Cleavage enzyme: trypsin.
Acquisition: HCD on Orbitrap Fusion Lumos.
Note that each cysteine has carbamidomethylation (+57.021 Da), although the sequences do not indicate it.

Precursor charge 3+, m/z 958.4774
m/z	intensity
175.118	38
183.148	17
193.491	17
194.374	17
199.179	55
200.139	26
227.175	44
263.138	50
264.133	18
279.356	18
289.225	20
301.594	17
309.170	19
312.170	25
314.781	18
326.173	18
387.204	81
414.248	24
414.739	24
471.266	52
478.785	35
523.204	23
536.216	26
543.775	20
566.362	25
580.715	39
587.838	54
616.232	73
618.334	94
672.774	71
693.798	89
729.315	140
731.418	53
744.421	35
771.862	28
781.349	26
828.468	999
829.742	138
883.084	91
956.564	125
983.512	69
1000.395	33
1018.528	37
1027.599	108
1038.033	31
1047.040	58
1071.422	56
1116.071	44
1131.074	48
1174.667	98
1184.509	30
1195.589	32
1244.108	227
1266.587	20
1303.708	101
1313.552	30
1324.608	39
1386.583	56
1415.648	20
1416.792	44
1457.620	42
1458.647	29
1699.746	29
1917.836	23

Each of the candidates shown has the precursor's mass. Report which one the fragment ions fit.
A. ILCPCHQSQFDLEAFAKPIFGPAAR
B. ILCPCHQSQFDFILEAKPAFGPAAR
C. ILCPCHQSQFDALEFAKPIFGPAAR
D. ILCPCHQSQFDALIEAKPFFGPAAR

ILCPCHQSQFDALEFAKPIFGPAAR, labeled C. Count the b and y ions that match: 23 for A, 13 for B, 27 for C and 17 for D.

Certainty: 99%
What each peak is: 175.118 = y1 +R, 414.248 = y4 +PAA, 471.266 = y5 +G, 618.334 = y6 +F, 731.418 = y7 +I, 828.468 = y8 +P, 414.739 = y8^2, 956.564 = y9 +K, 478.785 = y9^2, 1027.599 = y10 +A, 1174.667 = y11 +F, 587.838 = y11^2, 1303.708 = y12 +E, 1416.792 = y13 +L, 744.421 = y14^2 +A, 1047.040 = y19^2, 1195.589 = y21^2 +CH, 1244.108 = y22^2 +P, 829.742 = y22^3, 883.084 = y23^3 +C, 227.175 = b2 +IL, 387.204 = b3 +C, 781.349 = b6 +PCH, 1386.583 = b11, 693.798 = b11^2, 1457.620 = b12 +A, 729.315 = b12^2, 1699.746 = b14 +LE, 1917.836 = b16 +FA, 1038.033 = y19-18^2, 199.179 = a2, 200.139 = internal AK, 523.204 = internal PCHQ